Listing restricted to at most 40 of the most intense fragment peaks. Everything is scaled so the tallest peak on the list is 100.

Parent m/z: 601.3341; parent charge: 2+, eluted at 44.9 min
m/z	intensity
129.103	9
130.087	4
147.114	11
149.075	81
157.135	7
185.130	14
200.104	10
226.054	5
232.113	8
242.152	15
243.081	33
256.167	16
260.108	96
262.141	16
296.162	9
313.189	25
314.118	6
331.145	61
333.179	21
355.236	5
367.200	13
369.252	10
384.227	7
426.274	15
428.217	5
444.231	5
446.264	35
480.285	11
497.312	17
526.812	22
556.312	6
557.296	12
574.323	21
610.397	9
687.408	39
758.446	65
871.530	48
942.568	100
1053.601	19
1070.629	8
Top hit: MQALALQLADK (prob. 0.99)
Mods: none | Theoretical neutral mass: 1200.6536 Da | Share of listed intensity explained: 84% | Backbone bonds with an ion: 10 of 10 | Protein match: Eukaryotic translation initiation factor 3 subunit C (LOC113503061, A0A7E5WK01) | Protein positions: 815-825 | Taxon: Trichoplusia ni | Residues the ladder does not order: none
What each peak is: 129.103: y(1)-H2O, 130.087: y(1)-NH3, 147.114: y(1), 157.135: int AL-CO, 185.130: int AL, 200.104: int QA, 232.113: a(2), 242.152: int LQ, 243.081: b(2)-NH3, 256.167: int ALA, 260.108: b(2), 262.141: y(2), 313.189: int QAL, 314.118: b(3)-NH3, 331.145: b(3), 333.179: y(3), 355.236: int LQL, 369.252: int ALAL, 384.227: int QALA, 426.274: int LALQ, 428.217: int QLAD, 444.231: b(4), 446.264: y(4), 526.812: y(10)-H2O^2+, 556.312: y(5)-H2O, 557.296: y(5)-NH3, 574.323: y(5), 687.408: y(6), 758.446: y(7), 871.530: y(8), 942.568: y(9), 1053.601: y(10)-NH3, 1070.629: y(10)

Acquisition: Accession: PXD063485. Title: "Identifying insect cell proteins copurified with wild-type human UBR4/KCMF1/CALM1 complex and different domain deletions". The sample under study is from Trichoplusia ni. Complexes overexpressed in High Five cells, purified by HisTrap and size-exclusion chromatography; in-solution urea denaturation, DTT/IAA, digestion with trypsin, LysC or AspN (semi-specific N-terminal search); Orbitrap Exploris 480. The sample: strain: High Five cells; material: purified recombinant human UBR4/KCMF1/CALM1 complex with copurified insect proteins; extract: HisTrap affinity and size-exclusion purification. Digestion: trypsin. The peptide ions were fragmented by HCD; the mass spectrometer was Orbitrap Exploris 480.